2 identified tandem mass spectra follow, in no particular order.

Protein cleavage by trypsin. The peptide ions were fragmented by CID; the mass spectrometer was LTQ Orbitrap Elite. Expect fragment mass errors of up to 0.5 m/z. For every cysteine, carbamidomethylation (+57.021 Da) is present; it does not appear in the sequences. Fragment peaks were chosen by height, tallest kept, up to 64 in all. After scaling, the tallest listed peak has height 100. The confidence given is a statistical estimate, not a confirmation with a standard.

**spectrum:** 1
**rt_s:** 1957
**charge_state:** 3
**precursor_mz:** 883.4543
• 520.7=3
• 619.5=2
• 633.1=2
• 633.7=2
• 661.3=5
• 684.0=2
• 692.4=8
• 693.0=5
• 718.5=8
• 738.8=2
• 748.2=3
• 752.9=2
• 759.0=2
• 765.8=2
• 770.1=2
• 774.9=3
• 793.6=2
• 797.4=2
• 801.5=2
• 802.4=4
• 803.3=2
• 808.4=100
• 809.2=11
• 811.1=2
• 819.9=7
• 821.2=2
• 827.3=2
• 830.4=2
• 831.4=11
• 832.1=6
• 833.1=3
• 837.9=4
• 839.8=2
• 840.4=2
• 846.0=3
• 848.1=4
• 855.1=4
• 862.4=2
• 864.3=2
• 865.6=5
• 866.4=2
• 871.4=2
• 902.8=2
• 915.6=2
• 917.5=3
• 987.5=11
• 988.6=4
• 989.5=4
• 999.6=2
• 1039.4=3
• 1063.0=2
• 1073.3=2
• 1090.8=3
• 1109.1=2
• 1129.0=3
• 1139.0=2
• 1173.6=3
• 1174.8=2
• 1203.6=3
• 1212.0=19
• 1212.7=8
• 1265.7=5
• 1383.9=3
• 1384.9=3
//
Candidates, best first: {"LLPAEQYKNAHPIADPAAWEQSAK": "strong"}
Chemical formula: C120H182N32O36; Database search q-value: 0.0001; Precursor neutral mass: 2647.341 Da
Identified fragments: 987.5 y9; 1173.6 y11 +AD; 1383.9 y13 +PI; 692.4 y13 2+; 917.5 y17 2+; 1063.0 y19 2+ +QY; 1212.0 y22 2+ +PAE; 808.4 y22 3+; 1265.7 b11; 831.4 b15 2+; 797.4 b7-H2O; 988.6 y9 13C; 1174.8 y11 13C

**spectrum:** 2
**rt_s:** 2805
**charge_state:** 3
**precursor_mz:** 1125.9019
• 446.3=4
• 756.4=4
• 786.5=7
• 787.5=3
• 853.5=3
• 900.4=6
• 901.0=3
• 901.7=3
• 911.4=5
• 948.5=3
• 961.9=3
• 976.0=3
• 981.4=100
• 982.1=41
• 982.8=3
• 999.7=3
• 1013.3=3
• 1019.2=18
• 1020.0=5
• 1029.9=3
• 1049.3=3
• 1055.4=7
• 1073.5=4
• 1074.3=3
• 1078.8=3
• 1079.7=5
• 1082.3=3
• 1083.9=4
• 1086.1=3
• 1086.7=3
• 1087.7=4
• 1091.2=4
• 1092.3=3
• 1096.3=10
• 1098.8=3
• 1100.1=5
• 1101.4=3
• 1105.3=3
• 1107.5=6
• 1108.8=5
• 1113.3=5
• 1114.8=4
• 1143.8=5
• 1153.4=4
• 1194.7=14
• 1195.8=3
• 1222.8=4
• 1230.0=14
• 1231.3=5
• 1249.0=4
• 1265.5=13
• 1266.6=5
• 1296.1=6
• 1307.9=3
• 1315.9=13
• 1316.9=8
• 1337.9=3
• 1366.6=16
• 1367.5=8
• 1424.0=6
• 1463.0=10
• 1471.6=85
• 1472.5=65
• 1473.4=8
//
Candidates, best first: {"TGYLPITTAAYDLTKQQGFYDKNPGADVATR": "strong"}
Chemical formula: C151H231N39O49; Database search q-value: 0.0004; Precursor neutral mass: 3374.684 Da
Identified fragments: 446.3 y4; 786.5 y8; 1265.5 y23 2+; 1315.9 y24 2+ +T; 1366.6 y25 2+ +T; 1471.6 y27 2+ +PI; 981.4 y27 3+; 1019.2 y28 3+ +L; 1230.0 y22 2+ or b22-H2O 2+; 787.5 y8 13C